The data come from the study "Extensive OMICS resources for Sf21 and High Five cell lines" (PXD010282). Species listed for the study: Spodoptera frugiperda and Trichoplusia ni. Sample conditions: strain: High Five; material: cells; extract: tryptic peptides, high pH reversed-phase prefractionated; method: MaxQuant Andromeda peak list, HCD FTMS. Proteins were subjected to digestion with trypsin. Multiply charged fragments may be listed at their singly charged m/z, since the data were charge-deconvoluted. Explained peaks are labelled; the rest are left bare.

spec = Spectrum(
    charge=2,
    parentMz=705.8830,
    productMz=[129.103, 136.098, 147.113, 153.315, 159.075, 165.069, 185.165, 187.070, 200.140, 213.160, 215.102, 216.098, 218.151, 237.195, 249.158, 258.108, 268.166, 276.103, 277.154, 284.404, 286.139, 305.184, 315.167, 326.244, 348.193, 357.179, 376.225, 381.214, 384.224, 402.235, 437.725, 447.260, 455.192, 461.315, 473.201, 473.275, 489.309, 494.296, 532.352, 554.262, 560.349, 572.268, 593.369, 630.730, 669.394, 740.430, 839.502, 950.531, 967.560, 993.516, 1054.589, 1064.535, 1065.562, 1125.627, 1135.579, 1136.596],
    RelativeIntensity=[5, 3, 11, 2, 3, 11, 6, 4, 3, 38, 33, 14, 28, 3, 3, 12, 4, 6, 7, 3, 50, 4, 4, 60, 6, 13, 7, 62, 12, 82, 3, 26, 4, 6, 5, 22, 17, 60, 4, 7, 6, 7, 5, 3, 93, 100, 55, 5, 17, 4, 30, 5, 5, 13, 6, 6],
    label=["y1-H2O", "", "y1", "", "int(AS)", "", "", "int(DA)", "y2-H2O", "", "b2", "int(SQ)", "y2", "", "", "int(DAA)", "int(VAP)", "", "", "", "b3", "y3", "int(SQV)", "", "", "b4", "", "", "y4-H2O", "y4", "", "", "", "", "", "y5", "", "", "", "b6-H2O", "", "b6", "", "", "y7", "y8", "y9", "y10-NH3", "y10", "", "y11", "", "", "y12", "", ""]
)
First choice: VDAASQVAPVAPSAK
Match probability: 99%
Mods: none
Elemental formula: C61H103N17O21
Calculated mass: 1409.7514 Da
Precursor mass error: +0.0 ppm
Matched intensity: 62%
Bonds covered: 12 of 14
Protein match: Mitochondrial pyruvate carrier (LOC113496855, A0A7E5VV60)
Protein positions: 114-128
Organism: Trichoplusia ni
Measured neutral mass: 1409.751 Da
Residues whose order the peaks leave open: V1-D2, P9-V10